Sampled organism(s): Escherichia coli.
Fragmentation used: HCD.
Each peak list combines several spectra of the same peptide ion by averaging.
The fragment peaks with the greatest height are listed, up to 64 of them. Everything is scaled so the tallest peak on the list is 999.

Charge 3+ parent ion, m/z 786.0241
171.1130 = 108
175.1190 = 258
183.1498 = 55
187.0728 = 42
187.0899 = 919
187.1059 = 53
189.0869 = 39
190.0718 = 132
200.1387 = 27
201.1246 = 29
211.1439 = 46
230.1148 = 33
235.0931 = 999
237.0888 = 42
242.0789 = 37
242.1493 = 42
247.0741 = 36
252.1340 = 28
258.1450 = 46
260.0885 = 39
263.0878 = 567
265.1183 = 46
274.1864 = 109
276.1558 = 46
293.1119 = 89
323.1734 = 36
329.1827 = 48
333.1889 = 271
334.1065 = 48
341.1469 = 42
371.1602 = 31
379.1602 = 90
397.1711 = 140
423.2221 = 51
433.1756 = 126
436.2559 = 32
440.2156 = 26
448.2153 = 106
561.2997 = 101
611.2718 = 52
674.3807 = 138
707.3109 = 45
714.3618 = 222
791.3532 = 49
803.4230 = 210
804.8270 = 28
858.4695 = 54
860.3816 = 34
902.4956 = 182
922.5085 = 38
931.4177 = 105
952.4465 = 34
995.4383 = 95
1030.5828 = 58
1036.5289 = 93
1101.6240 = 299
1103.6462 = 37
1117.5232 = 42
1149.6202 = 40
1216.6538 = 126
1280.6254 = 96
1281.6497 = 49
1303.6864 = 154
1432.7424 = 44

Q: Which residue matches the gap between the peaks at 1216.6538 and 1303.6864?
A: They sit 87.0326 apart, and that matches serine (S) (residue mass 87.0320).

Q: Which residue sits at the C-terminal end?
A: Arginine [R].

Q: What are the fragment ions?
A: a2+ = 235.0931, b2+ = 263.0878, y10+ = 1101.6240, y3+ = 333.1889, y1+ = 175.1190, y7+ = 803.4230, y8+ = 902.4956, y12+ = 1303.6864, y6+ = 674.3807, y11+ = 1216.6538, y4+ = 448.2153, y5+ = 561.2997, y9+ = 1030.5828, y6-NH3++ = 329.1827, internal MDS = 334.1065, internal N(deam)A = 187.0728, internal MD = 247.0741, internal AK = 200.1387

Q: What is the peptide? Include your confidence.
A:
  MMMDSSNQQSN(deam)AKVELLDSAR (99%)